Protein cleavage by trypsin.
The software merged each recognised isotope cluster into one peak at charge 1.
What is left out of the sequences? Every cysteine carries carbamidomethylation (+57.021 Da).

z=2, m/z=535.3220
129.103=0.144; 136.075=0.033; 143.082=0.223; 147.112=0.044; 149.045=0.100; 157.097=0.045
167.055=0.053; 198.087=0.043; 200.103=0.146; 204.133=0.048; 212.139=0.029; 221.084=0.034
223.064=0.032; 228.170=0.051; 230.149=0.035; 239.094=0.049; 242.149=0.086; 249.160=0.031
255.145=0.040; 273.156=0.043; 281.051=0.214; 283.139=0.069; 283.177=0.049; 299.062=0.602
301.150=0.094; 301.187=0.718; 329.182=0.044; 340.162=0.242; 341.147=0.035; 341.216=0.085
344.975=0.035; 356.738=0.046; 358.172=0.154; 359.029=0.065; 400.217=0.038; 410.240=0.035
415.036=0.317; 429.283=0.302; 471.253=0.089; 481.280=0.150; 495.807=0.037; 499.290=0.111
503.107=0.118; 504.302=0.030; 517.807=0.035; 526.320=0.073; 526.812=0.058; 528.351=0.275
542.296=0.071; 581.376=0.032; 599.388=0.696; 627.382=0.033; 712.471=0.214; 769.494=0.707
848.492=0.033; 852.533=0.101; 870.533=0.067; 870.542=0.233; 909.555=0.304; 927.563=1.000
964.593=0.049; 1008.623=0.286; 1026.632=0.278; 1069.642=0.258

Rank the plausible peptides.
(+43.01)-VGTGLAVKPGK [90%]

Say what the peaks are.
129.103: y1-H2O, 143.082: b1, 147.112: y1, 200.103: b2, 204.133: y2, 228.170: VK internal, 242.149: GLA internal, 273.156: a3, 283.139: b3-H2O, 283.177: y3-H2O, 301.150: b3, 301.187: y3, 329.182: GTGL internal, 340.162: b4-H2O, 341.216: GLAV internal, 356.738: y7 2+, 358.172: b4, 429.283: y4, 471.253: b5, 526.320: prec-H2O 2+, 526.812: prec-NH3 2+, 528.351: y5, 542.296: b6, 599.388: y6, 712.471: y7, 769.494: y8, 848.492: b9-H2O, 852.533: y9-H2O, 870.542: y9, 909.555: y10-H2O, 927.563: y10, 1069.642: prec

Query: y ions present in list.
y1, y2, y3, y4, y5, y6, y7, y8, y9 and y10.